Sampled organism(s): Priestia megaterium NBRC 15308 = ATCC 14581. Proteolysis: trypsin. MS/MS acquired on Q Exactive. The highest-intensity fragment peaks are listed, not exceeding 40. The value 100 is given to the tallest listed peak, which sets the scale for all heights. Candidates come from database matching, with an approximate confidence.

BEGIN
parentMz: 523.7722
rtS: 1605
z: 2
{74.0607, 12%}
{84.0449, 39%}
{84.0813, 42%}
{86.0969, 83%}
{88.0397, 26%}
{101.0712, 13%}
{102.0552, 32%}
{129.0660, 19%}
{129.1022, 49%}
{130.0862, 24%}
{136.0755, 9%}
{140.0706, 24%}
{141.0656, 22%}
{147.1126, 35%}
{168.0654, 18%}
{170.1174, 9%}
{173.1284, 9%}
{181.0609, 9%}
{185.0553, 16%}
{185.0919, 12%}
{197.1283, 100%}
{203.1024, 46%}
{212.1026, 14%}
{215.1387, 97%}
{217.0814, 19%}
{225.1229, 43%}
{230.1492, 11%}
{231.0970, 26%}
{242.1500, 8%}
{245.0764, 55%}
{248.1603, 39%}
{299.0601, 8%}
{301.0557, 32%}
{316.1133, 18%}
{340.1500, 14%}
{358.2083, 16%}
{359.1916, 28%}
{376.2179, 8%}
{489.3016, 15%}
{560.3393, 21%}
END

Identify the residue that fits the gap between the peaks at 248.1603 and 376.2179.
Observed 128.0576, residue mass 128.0586, matched to glutamine (Q).

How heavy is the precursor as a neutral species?
1045.530 Da, from (m/z − 1.00728) × 2.

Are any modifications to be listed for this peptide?
No modifications to list.

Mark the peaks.
y1 at 147.1126; y2 at 248.1603; y3 at 376.2179; y4 at 489.3016; y5 at 560.3393; y1-H2O at 129.1022; y1-NH3 at 130.0862; y2-H2O at 230.1492; y3-H2O at 358.2083; y3-NH3 at 359.1916; b2-H2O at 225.1229; b3-H2O at 340.1500; a1 at 102.0552; a2 at 215.1387; internal DE-CO at 217.0814; internal LQ at 242.1500; internal DE at 245.0764; internal DEA at 316.1133; Imm-T at 74.0607; Imm-E-H2O at 84.0449; Imm-K-NH3 at 84.0813; Imm-L/I at 86.0969; Imm-D at 88.0397; Imm-Q at 101.0712

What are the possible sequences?
ELDEALQTK
Certainty: 99%
Runners-up: none

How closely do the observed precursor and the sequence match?
The error is +0.7 ppm, given a calculated m/z of 523.7719.

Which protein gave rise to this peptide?
Glutamyl-tRNA(Gln) amidotransferase subunit A (gatA, A0A0B6ATW1), residues 57 to 65.

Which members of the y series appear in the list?
y1, y2, y3, y4 and y5.